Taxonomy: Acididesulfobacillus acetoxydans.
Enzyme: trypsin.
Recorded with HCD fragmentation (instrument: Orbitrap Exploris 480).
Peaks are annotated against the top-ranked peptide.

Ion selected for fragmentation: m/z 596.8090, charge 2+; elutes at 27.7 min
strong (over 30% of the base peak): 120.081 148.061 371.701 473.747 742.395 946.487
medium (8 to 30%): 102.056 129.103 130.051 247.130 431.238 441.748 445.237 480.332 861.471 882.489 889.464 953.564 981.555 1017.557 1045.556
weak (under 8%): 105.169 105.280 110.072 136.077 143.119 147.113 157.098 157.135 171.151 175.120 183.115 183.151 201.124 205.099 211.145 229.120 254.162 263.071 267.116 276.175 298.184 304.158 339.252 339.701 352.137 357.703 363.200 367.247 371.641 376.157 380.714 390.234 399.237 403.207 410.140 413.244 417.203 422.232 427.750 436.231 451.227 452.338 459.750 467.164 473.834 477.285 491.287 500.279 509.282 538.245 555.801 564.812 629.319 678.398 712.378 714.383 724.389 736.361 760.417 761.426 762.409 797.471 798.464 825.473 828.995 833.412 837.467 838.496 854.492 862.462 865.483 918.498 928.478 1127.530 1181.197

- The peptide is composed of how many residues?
  10 residues.

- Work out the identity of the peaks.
  - 102.06: imm. E
- 120.08: imm. F
- 129.10: internal-GV-CO
- 130.05: y1-H2O+
- 148.06: y1+
- 157.10: internal-GV
- 183.15: internal-PI-CO
- 205.10: internal-FG
- 211.15: internal-PI
- 229.12: y2-H2O+
- 247.13: y2+
- 254.16: b2+
- 263.07: internal-DM[+15.9949]
- 298.18: b5++
- 339.25: a3+
- 352.14: internal-M[+15.9949]FG
- 367.25: b3+
- 371.70: b6++
- 376.16: internal-IDM[+15.9949]
- 410.14: internal-DM[+15.9949]F
- 436.23: b7-H2O++
- 445.24: b7++
- 452.34: a4+
- 467.16: internal-DM[+15.9949]FG
- 473.75: b8++
- 480.33: b4+
- 564.81: precursor-CH4SO++
- 678.40: b6-CH4SO+
- 724.39: b6-H2O+
- 742.40: b6+
- 861.47: a7+
- 882.49: b8-CH4SO+
- 889.46: b7+
- 918.50: a8+
- 928.48: b8-H2O+
- 946.49: b8+
- 981.56: b9-CH4SO+
- 1017.56: a9+
- 1045.56: b9+

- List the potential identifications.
  RPIIDM[+15.9949]FGVE 99%

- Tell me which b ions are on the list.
  b2, b3, b4, b5, b6, b7, b8 and b9.

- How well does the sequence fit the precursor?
  The mass error is +6.4 ppm, as the calculated m/z is 596.8052.

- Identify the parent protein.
  Adenylyl-sulfate reductase (DEACI_0465, A0A8S0XAH9), residues 620 to 629.